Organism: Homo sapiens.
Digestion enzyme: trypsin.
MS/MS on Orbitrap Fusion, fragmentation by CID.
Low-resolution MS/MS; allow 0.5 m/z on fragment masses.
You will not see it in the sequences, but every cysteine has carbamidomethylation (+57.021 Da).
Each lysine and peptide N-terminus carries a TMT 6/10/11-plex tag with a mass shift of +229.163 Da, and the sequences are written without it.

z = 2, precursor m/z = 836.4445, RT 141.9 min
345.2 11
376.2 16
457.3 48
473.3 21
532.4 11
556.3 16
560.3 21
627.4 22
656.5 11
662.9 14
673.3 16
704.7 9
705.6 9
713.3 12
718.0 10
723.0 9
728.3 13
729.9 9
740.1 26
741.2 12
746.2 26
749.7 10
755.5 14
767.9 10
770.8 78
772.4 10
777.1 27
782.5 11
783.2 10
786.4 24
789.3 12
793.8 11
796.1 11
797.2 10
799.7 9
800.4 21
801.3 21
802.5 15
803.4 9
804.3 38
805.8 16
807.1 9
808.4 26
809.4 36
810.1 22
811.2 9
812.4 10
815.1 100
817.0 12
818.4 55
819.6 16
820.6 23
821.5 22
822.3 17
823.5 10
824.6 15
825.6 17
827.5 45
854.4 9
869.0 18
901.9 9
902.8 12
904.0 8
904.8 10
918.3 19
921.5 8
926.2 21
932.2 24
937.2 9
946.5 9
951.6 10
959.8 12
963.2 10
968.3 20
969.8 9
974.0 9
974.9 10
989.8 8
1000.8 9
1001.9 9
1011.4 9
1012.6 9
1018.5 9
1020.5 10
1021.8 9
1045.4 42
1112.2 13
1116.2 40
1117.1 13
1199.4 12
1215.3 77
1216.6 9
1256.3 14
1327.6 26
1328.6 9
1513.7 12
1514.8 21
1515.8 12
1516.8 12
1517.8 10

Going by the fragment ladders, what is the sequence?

In neutral form, the 2+ precursor at m/z 836.4445 has a mass of 1670.874 Da.

y ions, from the C-terminus, starting at water plus a proton (19.018):
y 457.3: +438.3 = a gap, left open
y 556.3: +99.0 = V
y 627.4: +71.1 = A
y 740.1: +112.7 = L/I
y 926.2: +186.1 = W
y 1199.4: +273.2 = perhaps C(+57.02) + L/I, or S + W (order unknown)
y 1256.3: +56.9 = G
y 1327.6: +71.3 = A
From the end of the y ladder to the whole peptide (MH+): 344.3 = D with the terminal +229.16

b series (read from the N-terminus; start 1.007, a proton):
b1 345.2: +344.2 = D with the terminal +229.16
b 473.3: +128.1 = perhaps Q, or A + G (order unknown)
b 560.3: +87.0 = S
b 746.2: +185.9 = W
b 932.2: +186.0 = W
b 1045.4: +113.2 = L/I
b 1116.2: +70.8 = A
b 1215.3: +99.1 = V
Last b -> MH+ - H2O (whole peptide): 438.6 = a gap, left open

That gives DAGSWWLAV(438.3 Da); these steps do not settle the rest. Mass does not tell L from I, so L stands for either.

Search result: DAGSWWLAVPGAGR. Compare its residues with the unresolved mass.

438.3 Da is PGAGR, whose residues add up to 438.234.
Its calculated mass is 1670.873 Da, and the precursor gives 1670.874.

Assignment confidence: 99%
Peak assignments: 457.3 is y(5), 556.3 is y(6) +V, 627.4 is y(7) +A, 740.1 is y(8) +L, 926.2 is y(9) +W, 1199.4 is y(11) +SW, 1256.3 is y(12) +G, 1327.6 is y(13) +A, 345.2 is b(1) +D, 473.3 is b(3) +AG, 560.3 is b(4) +S, 746.2 is b(5) +W, 932.2 is b(6) +W, 1045.4 is b(7) +L, 1116.2 is b(8) +A, 1215.3 is b(9) +V, 728.3 is b(5)-H2O, 827.5 is p-H2O^2, 741.2 is y(8) 13C, 1117.1 is b(8) 13C, 1328.6 is y(13) 13C